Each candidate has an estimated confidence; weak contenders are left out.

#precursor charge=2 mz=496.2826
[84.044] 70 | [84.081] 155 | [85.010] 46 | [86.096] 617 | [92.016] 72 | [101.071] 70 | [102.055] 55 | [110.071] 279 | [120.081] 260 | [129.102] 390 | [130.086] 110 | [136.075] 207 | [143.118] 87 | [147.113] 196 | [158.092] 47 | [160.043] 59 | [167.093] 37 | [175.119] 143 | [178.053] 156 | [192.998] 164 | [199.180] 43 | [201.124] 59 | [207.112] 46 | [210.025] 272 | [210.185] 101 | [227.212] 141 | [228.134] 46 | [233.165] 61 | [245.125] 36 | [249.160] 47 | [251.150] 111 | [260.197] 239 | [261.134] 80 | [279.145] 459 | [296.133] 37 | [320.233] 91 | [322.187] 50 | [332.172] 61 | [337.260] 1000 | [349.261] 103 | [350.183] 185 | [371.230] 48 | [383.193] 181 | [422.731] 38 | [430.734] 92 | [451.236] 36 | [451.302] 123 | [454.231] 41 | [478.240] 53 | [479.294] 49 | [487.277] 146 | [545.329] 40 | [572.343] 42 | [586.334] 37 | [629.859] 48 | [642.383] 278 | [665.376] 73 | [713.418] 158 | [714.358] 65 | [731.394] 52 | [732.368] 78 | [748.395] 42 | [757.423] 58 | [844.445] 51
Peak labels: 147.113 [y1], 260.197 [y2], 545.329 [y5], 642.383 [y6], 713.418 [y7], 279.145 [b2], 350.183 [b3], 732.368 [b7], 129.102 [y1-H2O], 130.086 [y1-NH3], 261.134 [b2-H2O], 332.172 [b3-H2O], 714.358 [b7-H2O], 251.150 [a2], 322.187 [a3], 487.277 [precursor-H2O²⁺], 383.193 [PGLD internal], 84.081 [imm K-NH3], 86.096 [imm L/I], 110.071 [imm H]
Likeliest peptide: (+27.99)-LHAPGLDLK
Reliability: leaning

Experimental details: The sample was taken from Mus musculus. Sample conditions: material: keratinocytes; genotype: Cre-inducible TurboID-MAP3K1 transgenic. Protein cleavage by trypsin. Peptides were fragmented with HCD and the spectra were recorded on Orbitrap Eclipse.